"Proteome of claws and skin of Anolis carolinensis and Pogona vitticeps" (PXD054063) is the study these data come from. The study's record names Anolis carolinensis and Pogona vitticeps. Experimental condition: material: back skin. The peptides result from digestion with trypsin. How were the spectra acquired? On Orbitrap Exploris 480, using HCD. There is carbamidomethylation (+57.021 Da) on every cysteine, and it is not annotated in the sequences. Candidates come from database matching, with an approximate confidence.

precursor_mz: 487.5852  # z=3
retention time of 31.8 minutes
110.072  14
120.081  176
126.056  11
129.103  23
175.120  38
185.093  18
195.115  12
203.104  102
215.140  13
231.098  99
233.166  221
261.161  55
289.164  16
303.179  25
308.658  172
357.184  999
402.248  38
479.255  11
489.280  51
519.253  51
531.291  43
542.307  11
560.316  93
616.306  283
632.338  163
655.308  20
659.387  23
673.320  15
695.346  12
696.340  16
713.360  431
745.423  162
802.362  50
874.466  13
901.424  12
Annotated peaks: y(1) +R = 175.12, y(2) +N = 289.16, y(3) +L = 402.25, y(4) +S = 489.28, y(5) +A = 560.32, y(6) +V = 659.39, b(7) = 673.32, b(8) +E = 802.36, b(9) +V = 901.42, y(5)-H2O = 542.31, b(4)-NH3++ = 185.09, b(7)-H2O = 655.31
Candidate sequences: {"KAADAESEVASLNR": "high, 90%"}
PTMs: none; Mass error: +4.8 ppm; Explained intensity: 11%; Backbone bonds with an ion: 7 of 13; Protein: Tropomyosin beta chain isoform X1 (TPM2, A0ABM5FUY5); Organism: Pogona vitticeps